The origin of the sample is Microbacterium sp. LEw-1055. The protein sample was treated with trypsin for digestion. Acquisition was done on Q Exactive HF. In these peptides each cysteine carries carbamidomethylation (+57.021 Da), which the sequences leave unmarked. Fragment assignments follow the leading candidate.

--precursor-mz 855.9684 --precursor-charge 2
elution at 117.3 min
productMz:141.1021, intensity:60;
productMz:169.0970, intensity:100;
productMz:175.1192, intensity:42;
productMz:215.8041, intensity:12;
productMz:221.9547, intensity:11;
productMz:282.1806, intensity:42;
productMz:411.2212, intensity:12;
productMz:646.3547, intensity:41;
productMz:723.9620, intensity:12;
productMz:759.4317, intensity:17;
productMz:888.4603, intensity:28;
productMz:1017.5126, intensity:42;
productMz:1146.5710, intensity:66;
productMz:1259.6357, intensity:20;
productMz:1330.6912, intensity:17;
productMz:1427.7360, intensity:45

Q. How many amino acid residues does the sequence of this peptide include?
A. Number of residues: 16.

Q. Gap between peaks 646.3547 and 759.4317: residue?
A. For a gap of 113.0770, the match is leucine or isoleucine (L/I), with residue mass 113.0841.

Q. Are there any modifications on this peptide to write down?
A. No, nothing to report.

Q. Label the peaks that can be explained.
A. y1 +R at 175.1192, y6 at 646.3547, y7 +L at 759.4317, y9 +EE at 1017.5126, y10 +E at 1146.5710, y11 +L at 1259.6357, y12 +A at 1330.6912, y13 +P at 1427.7360, int. PA-CO at 141.1021, int. PA at 169.0970, int. IPA at 282.1806, int. PALE at 411.2212

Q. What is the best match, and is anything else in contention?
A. LGIPALEEELSAAIER [near certain]

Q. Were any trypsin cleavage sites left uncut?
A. Count: 0.

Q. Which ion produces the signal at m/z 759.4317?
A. m/z 759.4317 is assigned as y7, that is, the last 7 residues (LSAAIER), charge 1+.

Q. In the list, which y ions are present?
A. y1, y6, y7, y9, y10, y11, y12 and y13.